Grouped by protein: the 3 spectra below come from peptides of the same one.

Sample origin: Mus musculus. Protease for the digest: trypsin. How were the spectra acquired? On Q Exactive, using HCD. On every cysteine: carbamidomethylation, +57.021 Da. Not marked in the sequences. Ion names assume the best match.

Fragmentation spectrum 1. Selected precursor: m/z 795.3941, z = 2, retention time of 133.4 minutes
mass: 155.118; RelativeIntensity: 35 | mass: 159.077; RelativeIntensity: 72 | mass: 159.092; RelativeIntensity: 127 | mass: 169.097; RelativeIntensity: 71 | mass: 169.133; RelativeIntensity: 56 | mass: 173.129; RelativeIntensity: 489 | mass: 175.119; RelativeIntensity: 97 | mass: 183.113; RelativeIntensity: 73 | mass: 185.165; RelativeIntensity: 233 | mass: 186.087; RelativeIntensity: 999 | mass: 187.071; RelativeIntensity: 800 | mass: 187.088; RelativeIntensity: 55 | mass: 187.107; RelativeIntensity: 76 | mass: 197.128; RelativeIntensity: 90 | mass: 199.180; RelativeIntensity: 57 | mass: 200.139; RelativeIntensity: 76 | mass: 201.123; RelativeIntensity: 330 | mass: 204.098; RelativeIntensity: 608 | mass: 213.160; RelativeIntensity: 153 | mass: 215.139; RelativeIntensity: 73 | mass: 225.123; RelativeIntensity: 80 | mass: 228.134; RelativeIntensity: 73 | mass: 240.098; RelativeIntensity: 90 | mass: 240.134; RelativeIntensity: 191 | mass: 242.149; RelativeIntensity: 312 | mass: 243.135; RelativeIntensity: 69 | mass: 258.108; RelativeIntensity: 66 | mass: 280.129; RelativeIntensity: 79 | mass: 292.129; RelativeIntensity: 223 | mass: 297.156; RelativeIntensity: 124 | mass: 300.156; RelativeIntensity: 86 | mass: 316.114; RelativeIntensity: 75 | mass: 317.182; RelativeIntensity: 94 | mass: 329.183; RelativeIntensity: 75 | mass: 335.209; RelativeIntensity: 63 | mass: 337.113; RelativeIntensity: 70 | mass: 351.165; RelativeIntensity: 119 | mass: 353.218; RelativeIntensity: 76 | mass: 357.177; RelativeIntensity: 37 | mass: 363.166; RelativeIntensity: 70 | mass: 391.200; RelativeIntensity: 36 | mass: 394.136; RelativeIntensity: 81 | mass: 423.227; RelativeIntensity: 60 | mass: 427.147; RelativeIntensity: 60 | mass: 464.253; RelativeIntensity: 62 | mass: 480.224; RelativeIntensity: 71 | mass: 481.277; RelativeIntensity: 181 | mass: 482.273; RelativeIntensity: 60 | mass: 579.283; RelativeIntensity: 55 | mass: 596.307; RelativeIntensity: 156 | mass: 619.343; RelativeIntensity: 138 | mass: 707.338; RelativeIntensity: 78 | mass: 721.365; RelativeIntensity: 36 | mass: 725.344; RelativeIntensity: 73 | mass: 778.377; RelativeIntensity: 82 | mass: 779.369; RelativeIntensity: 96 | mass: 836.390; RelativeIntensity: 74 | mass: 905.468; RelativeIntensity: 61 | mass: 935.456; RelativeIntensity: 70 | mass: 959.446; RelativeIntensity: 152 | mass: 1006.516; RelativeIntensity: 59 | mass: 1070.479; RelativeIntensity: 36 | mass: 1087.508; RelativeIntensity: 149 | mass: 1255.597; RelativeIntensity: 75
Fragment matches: 204.098: y2 +QG, 317.182: y3 +L, 240.134: b2 +(pyro)-QK, 353.218: b3 +L, 481.277: b4 +Q, 596.307: b5 +D, 725.344: b6 +E, 959.446: b8 +AY, 480.224: b8²⁺, 1087.508: b9 +Q, 186.087: y2-H2O, 187.071: y2-NH3, 300.156: y3-NH3, 335.209: b3-H2O, 464.253: b4-NH3, 579.283: b5-NH3, 707.338: b6-H2O, 778.377: b7-H2O, 1070.479: b9-NH3, 1255.597: b11-H2O, 316.114: int DEA, 329.183: int SLQ, 357.177: int LQD, 363.166: int AYQ, 391.200: int YQV, 187.088: y2-H2O+i
Best candidate: (pyro)-QKLQDEAYQVSLQG (confident, 99%)

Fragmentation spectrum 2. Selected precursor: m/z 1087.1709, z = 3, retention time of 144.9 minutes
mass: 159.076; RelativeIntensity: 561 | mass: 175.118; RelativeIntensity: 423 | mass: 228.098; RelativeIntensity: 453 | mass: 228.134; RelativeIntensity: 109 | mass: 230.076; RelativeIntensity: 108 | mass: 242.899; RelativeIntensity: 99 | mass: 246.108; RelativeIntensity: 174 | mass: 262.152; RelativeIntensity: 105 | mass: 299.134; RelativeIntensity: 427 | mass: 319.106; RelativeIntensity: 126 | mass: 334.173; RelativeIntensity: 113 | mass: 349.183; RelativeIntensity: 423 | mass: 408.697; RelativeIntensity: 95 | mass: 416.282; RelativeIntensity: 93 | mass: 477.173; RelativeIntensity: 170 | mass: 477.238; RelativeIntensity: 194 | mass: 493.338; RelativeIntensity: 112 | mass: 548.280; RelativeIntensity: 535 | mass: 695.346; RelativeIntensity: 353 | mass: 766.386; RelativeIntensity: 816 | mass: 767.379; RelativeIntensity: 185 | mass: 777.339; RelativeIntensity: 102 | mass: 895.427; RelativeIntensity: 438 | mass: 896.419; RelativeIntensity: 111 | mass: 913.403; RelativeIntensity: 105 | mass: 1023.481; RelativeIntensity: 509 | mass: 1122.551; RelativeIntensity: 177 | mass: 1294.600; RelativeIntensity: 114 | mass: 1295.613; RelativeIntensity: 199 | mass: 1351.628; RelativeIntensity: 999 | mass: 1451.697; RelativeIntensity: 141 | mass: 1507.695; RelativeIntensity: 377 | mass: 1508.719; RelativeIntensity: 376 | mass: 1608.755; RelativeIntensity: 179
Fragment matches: 175.118: y1 +R, 262.152: y2 +S, 349.183: y3 +S, 477.238: y4 +Q, 548.280: y5 +A, 695.346: y6 +F, 766.386: y7 +A, 895.427: y8 +E, 1023.481: y9 +Q, 1122.551: y10 +V, 1294.600: y12 +GD, 1351.628: y13 +G, 1507.695: y15 +GV, 1608.755: y16 +T, 159.076: b2 +SA, 246.108: b3 +S, 477.173: b5 +AC, 228.098: b3-H2O, 299.134: b4-H2O, 228.134: int VQ, 230.076: int GGD, 319.106: int SAC
Best candidate: SASACPTPTHTPQDSLTGVGGDVQEAFAQSSR (confident, 99%)

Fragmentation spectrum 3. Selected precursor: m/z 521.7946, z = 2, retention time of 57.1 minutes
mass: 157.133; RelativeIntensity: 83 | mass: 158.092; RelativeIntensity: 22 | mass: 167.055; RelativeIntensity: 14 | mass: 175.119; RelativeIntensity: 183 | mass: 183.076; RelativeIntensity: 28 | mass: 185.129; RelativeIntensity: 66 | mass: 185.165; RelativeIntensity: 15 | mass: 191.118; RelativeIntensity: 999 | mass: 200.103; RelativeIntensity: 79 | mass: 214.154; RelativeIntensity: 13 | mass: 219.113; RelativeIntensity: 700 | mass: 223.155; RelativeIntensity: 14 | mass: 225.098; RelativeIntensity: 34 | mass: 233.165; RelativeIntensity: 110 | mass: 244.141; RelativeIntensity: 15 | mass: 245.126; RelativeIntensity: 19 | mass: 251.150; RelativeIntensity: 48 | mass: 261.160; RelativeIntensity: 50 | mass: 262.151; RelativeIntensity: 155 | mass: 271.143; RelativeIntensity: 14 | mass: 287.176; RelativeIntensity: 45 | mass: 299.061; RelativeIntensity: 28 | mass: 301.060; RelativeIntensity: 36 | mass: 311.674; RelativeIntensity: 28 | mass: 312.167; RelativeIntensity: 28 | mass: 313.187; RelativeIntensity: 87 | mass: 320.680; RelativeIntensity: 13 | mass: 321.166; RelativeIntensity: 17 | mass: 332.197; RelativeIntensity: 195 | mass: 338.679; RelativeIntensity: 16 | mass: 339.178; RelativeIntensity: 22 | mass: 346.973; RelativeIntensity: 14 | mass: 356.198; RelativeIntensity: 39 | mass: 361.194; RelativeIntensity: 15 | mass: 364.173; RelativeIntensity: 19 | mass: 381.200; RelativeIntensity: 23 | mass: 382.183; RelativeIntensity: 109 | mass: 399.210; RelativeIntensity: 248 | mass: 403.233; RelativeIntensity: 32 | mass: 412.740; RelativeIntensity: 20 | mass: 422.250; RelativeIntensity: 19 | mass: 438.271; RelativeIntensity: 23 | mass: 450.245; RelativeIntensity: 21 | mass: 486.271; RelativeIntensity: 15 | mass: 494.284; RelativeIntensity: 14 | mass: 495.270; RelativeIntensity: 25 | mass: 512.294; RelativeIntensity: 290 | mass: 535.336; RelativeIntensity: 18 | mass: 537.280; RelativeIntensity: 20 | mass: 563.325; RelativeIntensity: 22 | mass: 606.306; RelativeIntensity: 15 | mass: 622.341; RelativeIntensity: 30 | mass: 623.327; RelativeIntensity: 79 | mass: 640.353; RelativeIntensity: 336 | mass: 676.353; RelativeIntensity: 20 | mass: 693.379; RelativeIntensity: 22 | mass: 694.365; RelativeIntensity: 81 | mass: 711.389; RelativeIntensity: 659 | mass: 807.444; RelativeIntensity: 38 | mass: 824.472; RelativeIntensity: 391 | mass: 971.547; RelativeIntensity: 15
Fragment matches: 175.119: y1 +R, 262.151: y2 +S, 399.210: y3 +H, 512.294: y4 +I, 640.353: y5 +Q, 320.680: y5²⁺, 711.389: y6 +A, 356.198: y6²⁺, 824.472: y7 +L, 412.740: y7²⁺, 971.547: y8 +F, 486.271: y8²⁺, 219.113: b2 +AF, 332.197: b3 +L, 403.233: b4 +A, 158.092: y1-NH3, 244.141: y2-H2O, 245.126: y2-NH3, 381.200: y3-H2O, 382.183: y3-NH3, 494.284: y4-H2O, 495.270: y4-NH3, 622.341: y5-H2O, 623.327: y5-NH3, 311.674: y5-H2O²⁺, 312.167: y5-NH3²⁺, 693.379: y6-H2O, 694.365: y6-NH3, 807.444: y7-NH3, 191.118: a2, 157.133: int LA-CO, 185.129: int LA, 200.103: int AQ, 223.155: int IH-CO, 225.098: int HS, 233.165: int FL-CO, 251.150: int IH, 261.160: int FL, 313.187: int LAQ, 450.245: int AQIH
Best candidate: AFLAQIHSR (confident, 99%)

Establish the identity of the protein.
Dystrobrevin alpha (Dtna, Q9D2N4).

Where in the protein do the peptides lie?
SASACPTPTHTPQDSLTGVGGDVQEAFAQSSR (583-614), AFLAQIHSR (672-680), QKLQDEAYQVSLQG (733-746).

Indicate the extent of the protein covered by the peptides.
7%, that is 55 of 746 residues.